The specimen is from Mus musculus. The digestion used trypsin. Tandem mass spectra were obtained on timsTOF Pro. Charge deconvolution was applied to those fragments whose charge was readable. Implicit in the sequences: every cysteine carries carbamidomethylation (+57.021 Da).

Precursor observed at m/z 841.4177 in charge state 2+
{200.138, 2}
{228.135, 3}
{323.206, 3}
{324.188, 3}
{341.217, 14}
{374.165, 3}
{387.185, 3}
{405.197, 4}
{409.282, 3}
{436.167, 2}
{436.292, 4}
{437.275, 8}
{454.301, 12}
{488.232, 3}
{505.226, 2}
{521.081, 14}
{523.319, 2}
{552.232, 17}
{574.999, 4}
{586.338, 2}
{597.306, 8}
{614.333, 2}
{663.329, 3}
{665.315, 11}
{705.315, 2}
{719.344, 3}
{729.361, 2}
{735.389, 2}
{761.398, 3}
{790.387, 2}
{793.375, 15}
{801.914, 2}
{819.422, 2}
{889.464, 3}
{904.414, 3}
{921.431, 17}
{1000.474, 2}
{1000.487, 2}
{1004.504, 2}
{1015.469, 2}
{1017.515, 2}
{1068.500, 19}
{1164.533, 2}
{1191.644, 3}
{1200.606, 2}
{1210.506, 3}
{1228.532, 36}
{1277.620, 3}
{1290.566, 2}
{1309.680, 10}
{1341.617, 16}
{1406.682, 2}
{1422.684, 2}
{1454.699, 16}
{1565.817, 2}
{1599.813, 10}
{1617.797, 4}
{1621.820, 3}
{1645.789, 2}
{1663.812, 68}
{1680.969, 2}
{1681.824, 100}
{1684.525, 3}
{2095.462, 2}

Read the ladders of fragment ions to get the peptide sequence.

With m/z 841.4177 and charge 2+, the precursor has a neutral mass of 1680.821 Da.

From the C-terminus, the y series, with water plus one proton (19.018) as its origin:
y 405.197: +386.179 = a gap, left open
y 552.232: +147.035 = M(+15.99)
y 665.315: +113.083 = L/I
y 793.375: +128.060 = Q
y 921.431: +128.056 = Q
y 1068.500: +147.069 = F
y 1228.532: +160.032 = C(+57.02)
y 1341.617: +113.085 = L/I
y 1454.699: +113.082 = L/I
MH+ minus the last y ion: 227.13 = a gap, perhaps A + R, or L/I + N, or Q + V

b ladder as read from the N-terminus, with a proton (1.007) as the base:
b2 228.135: +227.128 = a gap, perhaps A + R, or L/I + N, or Q + V
b3 341.217: +113.082 = L/I
b4 454.301: +113.084 = L/I
b5 614.333: +160.032 = C(+57.02)
b6 761.398: +147.065 = F
b7 889.464: +128.066 = Q
b8 1017.515: +128.051 = Q
b 1406.682: +389.167 = a gap, left open
MH+ less water exceeds the last b ion by 257.14, corresponding to a gap, perhaps A + W, or E + K, or R + T

Across the two ladders, b 1406.682 to the complement of y 405.197: 129.04 = E

What the steps support is [gap 227.128]LLCFQQLM(ox)E[gap 257.14]; they leave the rest open. Each L may be isoleucine.

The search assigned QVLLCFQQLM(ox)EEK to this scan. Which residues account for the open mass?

227.128: QV, 227.127 by calculation
257.14: EK, 257.138 by calculation
Whole peptide: calculated 1680.822 Da, measured 1680.821.

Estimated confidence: 99%
Interpreted peaks:
405.20  y3
552.23  y4
665.32  y5
793.38  y6
921.43  y7
1068.50  y8
1228.53  y9
1341.62  y10
1454.70  y11
228.14  b2
341.22  b3
454.30  b4
614.33  b5
761.40  b6
889.46  b7
1017.52  b8
1406.68  b11
387.19  y3-18
488.23  y4-64
904.41  y7-17
1004.50  y8-64
1164.53  y9-64
1277.62  y10-64
719.34  y11-17^2
323.21  b3-18
324.19  b3-17
436.29  b4-18
437.28  b4-17
597.31  b5-17
1000.49  b8-17
200.14  a2
586.34  a5
1681.82  parent
436.17  internal CFQ